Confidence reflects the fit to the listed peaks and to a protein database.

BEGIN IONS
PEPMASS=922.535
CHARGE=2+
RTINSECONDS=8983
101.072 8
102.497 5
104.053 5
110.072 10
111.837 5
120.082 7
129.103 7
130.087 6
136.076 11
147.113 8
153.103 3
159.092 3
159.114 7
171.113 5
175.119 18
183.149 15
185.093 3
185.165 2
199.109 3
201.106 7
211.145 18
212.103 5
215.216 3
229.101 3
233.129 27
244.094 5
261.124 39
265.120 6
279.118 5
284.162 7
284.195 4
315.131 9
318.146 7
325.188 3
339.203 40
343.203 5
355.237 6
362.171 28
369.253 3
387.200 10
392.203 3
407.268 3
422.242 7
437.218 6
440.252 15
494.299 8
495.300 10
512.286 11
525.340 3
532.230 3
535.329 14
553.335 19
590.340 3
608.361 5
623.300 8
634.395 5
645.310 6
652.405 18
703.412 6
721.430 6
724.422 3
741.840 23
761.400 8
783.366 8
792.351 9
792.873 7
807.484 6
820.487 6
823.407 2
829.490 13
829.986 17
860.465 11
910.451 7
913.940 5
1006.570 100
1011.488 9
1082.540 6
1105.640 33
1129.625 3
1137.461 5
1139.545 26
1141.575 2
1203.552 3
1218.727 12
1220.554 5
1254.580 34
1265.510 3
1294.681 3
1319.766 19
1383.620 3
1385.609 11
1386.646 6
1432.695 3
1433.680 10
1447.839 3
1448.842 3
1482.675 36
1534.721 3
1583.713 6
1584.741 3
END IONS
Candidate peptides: {"SVPLQTLVPAQVVHEVK": 0.99}
PTMs: none
Calculated monoisotopic mass: 1843.0567 Da
Matched intensity: 37%
Organism: Gallus gallus
Precursor neutral mass: 1843.055 Da
Residues the ladder does not order: S1-V2, P9-V13, H14-V16
Labelled peaks: 1006.570 = y9; 339.203 = int. PLQ; 1105.640 = y10; 553.335 = int. PLQTL; 1319.766 = y12; 652.405 = int. PLQTLV; 829.986 = y15 2+ isotope; 440.252 = int. PLQT; 829.490 = y15 2+; 1218.727 = y11; 512.286 = y4; 110.072 = H immonium; 147.113 = y1; 101.072 = Q immonium; 129.103 = y1-H2O; 159.114 = a2; 284.162 = b3; 820.487 = b8-H2O; 721.430 = b7-H2O; 130.087 = y1-NH3; 1448.842 = y13 isotope; 1447.839 = y13; 724.422 = y13 2+

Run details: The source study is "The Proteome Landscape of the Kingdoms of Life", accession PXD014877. Sample conditions: organism: Gallus gallus; fraction: high-pH fraction 7. The digesting enzyme was trypsin. These are HCD spectra acquired on Q Exactive.